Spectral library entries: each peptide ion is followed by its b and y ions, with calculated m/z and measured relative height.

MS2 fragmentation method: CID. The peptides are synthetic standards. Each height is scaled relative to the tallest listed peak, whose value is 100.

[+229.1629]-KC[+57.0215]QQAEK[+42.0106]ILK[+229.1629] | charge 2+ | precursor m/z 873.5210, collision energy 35
<peaks>
358.265	2 b1,
376.276	93 y1,
423.229	4 b5^2,
487.750	5 b6^2,
489.360	92 y2,
518.296	30 b2,
550.847	3 y7^2,
572.803	23 b7^2,
602.444	42 y3,
614.877	4 y8^2,
629.345	16 b8^2,
646.354	17 b3,
685.887	52 b9^2,
694.892	9 y9^2,
772.549	81 y4,
774.413	46 b4,
845.450	85 b5,
901.592	33 y5,
972.629	50 y6,
974.493	70 b6,
1100.688	23 y7,
1144.598	62 b7,
1228.746	21 y8,
1257.682	100 b8,
1370.766	80 b9,
1388.777	21 y9
</peaks>

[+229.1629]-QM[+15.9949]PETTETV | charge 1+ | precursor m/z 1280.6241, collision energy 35
<peaks>
358.229	2 b1,
449.224	4 y4,
505.264	37 b2,
679.314	5 y6,
731.360	30 b4,
776.367	23 y7,
832.407	30 b5,
923.403	8 y8,
933.455	40 b6,
1062.497	100 b7,
1163.545	76 b8
</peaks>

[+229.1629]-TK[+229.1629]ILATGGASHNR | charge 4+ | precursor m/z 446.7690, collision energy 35
<peaks>
175.119	19 y1,
195.435	2 y5^3,
213.614	16 y3^2,
257.130	19 y4^2,
289.162	17 y2,
290.811	5 y9^3,
292.649	17 y5^2,
321.159	24 y6^2,
328.505	5 y10^3,
331.218	3 b1,
344.742	33 b2^2,
349.670	28 y7^2,
366.200	9 y11^3,
400.194	41 y8^2,
401.284	41 b3^2,
426.221	60 y3,
435.712	91 y9^2,
457.826	38 b4^2,
485.286	14 y12^3,
492.254	12 y10^2,
493.344	76 b5^2,
499.305	21 b11^3,
513.253	60 y4,
537.319	57 b12^3,
543.868	64 b6^2,
548.797	14 y11^2,
572.379	21 b7^2,
584.290	12 y5,
600.889	100 b8^2,
636.408	41 b9^2,
641.311	9 y6,
679.924	12 b10^2,
698.333	16 y7
</peaks>

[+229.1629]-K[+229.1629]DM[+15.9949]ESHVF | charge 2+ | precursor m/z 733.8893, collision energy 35
<peaks>
402.214	1 y3,
489.246	3 y4,
533.286	1 b5^2,
587.428	7 b1,
601.816	21 b6^2,
651.350	41 b7^2,
702.455	100 b2,
765.324	4 y6,
978.533	3 b4,
1065.565	1 b5
</peaks>

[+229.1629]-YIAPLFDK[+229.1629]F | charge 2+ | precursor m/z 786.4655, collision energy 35
<peaks>
393.234	44 b1,
498.292	1 y6^2,
506.318	56 b2,
523.344	100 y2,
533.810	1 y7^2,
577.355	74 b3,
638.371	10 y3,
674.407	5 b4,
703.926	31 b8^2,
898.524	5 y5,
934.560	5 b6,
995.576	86 y6,
1049.587	67 b7,
1066.613	46 y7,
1179.698	25 y8
</peaks>

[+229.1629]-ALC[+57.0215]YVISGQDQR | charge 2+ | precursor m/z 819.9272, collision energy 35
<peaks>
301.207	13 b1,
303.178	61 y2,
414.291	14 b2,
418.204	1 y3,
546.263	8 y4,
574.322	13 b3,
603.284	11 y5,
690.317	21 y6,
737.385	23 b4,
803.401	24 y7,
836.454	30 b5,
902.469	11 y8,
949.538	38 b6,
1036.570	14 b7,
1065.532	12 y9,
1093.591	12 b8,
1221.650	7 b9,
1225.563	19 y10,
1336.677	100 b10,
1338.647	20 y11,
1464.735	7 b11
</peaks>

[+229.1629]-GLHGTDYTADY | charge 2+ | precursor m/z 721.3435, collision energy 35
<peaks>
297.108	2 y2,
400.276	3 b2,
405.719	11 b6^2,
469.193	1 y4,
487.251	9 b7^2,
537.335	15 b3,
573.293	12 b9^2,
594.356	2 b4,
630.807	100 b10^2,
632.256	5 y5,
695.404	4 b5,
810.431	9 b6,
905.352	2 y8,
973.494	7 b7,
1042.411	2 y9,
1074.542	2 b8,
1145.579	1 b9
</peaks>

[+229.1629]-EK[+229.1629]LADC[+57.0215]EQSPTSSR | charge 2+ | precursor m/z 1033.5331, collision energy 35
<peaks>
359.213	2 b1,
547.283	6 y5,
634.315	6 y6,
652.850	1 b7^2,
716.471	10 b2,
760.395	3 b9^2,
762.374	11 y7,
808.921	1 b10^2,
829.555	10 b3,
854.430	18 y13^2,
859.445	4 b11^2,
891.417	3 y8,
900.592	9 b4,
902.961	1 b12^2,
946.477	7 b13^2,
1015.619	100 b5,
1051.447	67 y9,
1166.474	8 y10,
1175.649	2 b6,
1237.511	9 y11,
1304.692	12 b7,
1350.595	6 y12,
1432.751	6 b8,
1519.783	6 b9,
1707.853	3 y13,
1891.947	2 b13
</peaks>

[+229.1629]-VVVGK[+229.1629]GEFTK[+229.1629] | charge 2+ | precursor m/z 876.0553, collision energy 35
<peaks>
329.239	47 b1,
376.276	31 y1,
428.307	61 b2,
471.331	2 b5^2,
477.323	16 y2,
499.842	9 b6^2,
527.375	33 b3,
564.363	15 b7^2,
584.397	20 b4,
612.871	39 y7^2,
624.392	54 y3,
637.897	7 b8^2,
662.405	37 y8^2,
688.421	11 b9^2,
711.940	87 y9^2,
753.434	10 y4,
810.456	74 y5,
941.655	46 b5,
998.676	14 b6,
1127.719	56 b7,
1167.714	21 y6,
1224.735	100 y7,
1274.787	19 b8,
1323.804	71 y8,
1375.835	19 b9,
1422.872	63 y9
</peaks>

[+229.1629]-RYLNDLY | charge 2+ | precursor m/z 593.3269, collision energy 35
<peaks>
388.734	2 b4^2,
410.192	6 y3,
446.248	100 b5^2,
502.790	14 b6^2,
549.335	2 b2,
891.489	2 b5,
1004.573	2 b6
</peaks>

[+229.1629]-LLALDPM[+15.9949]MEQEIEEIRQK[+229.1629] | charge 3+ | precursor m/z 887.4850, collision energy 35
<peaks>
343.254	12 b1,
376.276	12 y1,
456.338	12 b2,
527.375	12 b3,
572.848	6 y7^2,
640.460	12 b4,
701.399	12 y9^2,
755.486	94 b5,
773.519	6 y4,
831.440	12 y11^2,
953.484	100 y13^2,
1010.998	6 y14^2,
1067.540	6 y15^2,
1103.058	6 y16^2,
1159.600	12 y17^2
</peaks>

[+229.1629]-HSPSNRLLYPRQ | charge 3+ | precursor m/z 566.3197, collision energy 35
<peaks>
367.229	8 b1,
376.698	2 b5^2,
400.230	8 y3,
454.749	51 b6^2,
473.285	3 y7^2,
511.291	10 b7^2,
530.307	12 y8^2,
551.314	100 b3,
622.349	10 y10^2,
638.346	2 b4,
649.364	43 b9^2,
665.865	23 y11^2,
676.378	17 y5,
697.891	8 b10^2,
752.389	5 b5,
775.941	10 b11^2,
789.462	13 y6
</peaks>

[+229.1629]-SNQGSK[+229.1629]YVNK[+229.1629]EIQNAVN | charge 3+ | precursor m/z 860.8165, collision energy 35
<peaks>
530.811	5 b6^2,
559.304	2 b3,
612.343	9 b7^2,
661.877	12 b8^2,
679.385	16 y10^2,
718.899	5 b9^2,
760.917	100 y11^2,
897.527	9 b10^2,
962.049	19 b11^2,
1018.591	16 b12^2,
1060.615	4 b6,
1082.620	12 b13^2,
1132.624	2 y16^2,
1139.642	4 b14^2,
1175.160	5 b15^2,
1258.695	2 y9
</peaks>

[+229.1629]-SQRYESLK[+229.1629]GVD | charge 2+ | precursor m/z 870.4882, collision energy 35
<peaks>
317.202	1 b1,
445.261	2 b2,
490.754	1 b6^2,
547.296	2 b7^2,
570.311	1 y8^2,
601.362	6 b3,
647.393	11 y4,
648.361	6 y9^2,
712.391	8 y10^2,
725.925	27 b8^2,
754.435	61 b9^2,
760.477	8 y5,
764.425	5 b4,
803.969	100 b10^2,
847.509	32 y6,
893.468	21 b5,
976.551	2 y7,
980.500	4 b6,
1093.584	8 b7,
1139.615	10 y8,
1295.716	1 y9,
1423.774	2 y10,
1450.842	2 b8
</peaks>